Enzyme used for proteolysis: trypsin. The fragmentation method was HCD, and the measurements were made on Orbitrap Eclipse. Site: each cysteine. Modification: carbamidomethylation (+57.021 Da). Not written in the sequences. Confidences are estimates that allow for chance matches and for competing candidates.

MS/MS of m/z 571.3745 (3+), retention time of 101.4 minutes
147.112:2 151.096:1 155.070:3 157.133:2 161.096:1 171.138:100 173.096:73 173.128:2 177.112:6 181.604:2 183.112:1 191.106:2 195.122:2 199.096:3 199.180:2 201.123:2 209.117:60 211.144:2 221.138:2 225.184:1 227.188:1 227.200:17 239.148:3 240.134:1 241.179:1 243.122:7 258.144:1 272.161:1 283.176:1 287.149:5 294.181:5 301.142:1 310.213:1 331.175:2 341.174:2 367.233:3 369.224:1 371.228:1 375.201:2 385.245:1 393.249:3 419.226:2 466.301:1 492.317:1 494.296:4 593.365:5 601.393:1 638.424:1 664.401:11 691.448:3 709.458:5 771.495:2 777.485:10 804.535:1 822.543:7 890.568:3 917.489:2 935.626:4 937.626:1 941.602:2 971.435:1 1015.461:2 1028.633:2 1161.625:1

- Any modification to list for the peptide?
  No, nothing to report.

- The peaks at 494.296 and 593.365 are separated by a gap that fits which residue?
  They sit 99.069 apart, and that matches valine (V) (residue mass 99.068).

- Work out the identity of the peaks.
  y1+: 147.112
a2+: 157.133
y2+: 294.181
y3+: 393.249
y4+: 494.296
y5+: 593.365
b12-NH3++: 601.393
y6+: 664.401
b7-H2O+: 691.448
b7+: 709.458
y7+: 777.485
b8-H2O+: 804.535
b8+: 822.543
y8+: 890.568
b9+: 935.626

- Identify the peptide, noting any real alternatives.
    ALKPLVSLLLAVTVFK, 99%

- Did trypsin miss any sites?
  Zero.

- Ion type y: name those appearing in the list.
  y1, y2, y3, y4, y5, y6, y7 and y8.

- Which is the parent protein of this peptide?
  BOS complex subunit TMEM147 (anon-35Fc, Q9V3I6), residues 166 to 181.